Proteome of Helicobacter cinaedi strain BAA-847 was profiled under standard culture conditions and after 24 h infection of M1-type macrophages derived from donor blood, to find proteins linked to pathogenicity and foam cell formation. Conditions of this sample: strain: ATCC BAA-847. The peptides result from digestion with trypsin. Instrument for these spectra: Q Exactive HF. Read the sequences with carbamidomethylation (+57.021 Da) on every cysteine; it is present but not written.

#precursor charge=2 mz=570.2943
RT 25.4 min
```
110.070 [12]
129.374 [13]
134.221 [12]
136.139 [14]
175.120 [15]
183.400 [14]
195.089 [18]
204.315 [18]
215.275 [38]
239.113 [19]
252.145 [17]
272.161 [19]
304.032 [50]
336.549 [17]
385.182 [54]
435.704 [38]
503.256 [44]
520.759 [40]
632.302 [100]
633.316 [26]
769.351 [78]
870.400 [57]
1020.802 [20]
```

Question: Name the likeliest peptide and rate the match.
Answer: VGLTHEAQER
How sure: 0.99
Lower-ranked matches: none found

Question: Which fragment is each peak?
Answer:
immonium H: 110.07
y1: 175.12
int TH: 239.11
int GLT: 272.16
y6^2+: 385.18
y7^2+: 435.70
y4: 503.26
y9^2+: 520.76
y5: 632.30
y6: 769.35
y7: 870.40